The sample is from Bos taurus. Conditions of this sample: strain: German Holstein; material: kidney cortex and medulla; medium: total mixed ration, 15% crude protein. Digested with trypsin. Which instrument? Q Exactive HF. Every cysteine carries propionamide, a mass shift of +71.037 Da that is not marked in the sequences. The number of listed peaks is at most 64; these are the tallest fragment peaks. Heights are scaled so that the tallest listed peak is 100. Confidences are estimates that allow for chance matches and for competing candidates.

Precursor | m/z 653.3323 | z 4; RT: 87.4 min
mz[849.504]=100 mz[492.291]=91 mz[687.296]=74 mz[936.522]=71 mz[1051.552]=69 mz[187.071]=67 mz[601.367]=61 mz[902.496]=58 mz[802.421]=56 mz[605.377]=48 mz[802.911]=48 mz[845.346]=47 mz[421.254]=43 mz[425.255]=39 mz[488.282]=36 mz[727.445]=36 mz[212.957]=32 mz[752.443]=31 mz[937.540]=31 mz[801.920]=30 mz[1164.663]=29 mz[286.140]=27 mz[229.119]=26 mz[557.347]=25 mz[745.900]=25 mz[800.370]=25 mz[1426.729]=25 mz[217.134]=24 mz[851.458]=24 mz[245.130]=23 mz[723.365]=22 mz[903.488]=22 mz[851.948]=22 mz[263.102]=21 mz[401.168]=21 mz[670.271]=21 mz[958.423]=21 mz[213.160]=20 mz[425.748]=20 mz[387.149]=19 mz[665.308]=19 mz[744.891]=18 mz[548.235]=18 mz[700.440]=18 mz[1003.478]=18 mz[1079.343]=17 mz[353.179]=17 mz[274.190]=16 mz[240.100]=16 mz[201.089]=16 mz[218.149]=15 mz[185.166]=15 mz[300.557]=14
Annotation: 274.190 y2, 421.254 y3, 492.291 y4, 605.377 y5, 752.443 y6, 849.504 y7, 425.255 y7++, 936.522 y8, 1051.552 y9, 1426.729 y12, 187.071 b2, 387.149 b4, 687.296 b7, 800.370 b8, 670.271 b7-NH3, 185.166 int(VL-CO), 213.160 int(VL), 217.134 int(PF-CO), 229.119 int(EV), 245.130 int(PF), 263.102 int(DF), 286.140 int(VGE), 401.168 int(GEVD)
Rank 1: DAEASNVLVGEVDFLDSPFIAFVR
Assignment confidence: 0.99
Modified residues: none; Intensity explained: 53%; Backbone bonds with an ion: 13 of 23; Source protein: Electrogenic sodium bicarbonate cotransporter 1 (SLC4A4, Q9GL77)
Probably co-isolated: GHYTEGAELVDSVLDVVR (3+, m/z 653.66): 488.282 y4, 601.367 y5, 902.496 y8, 958.423 b9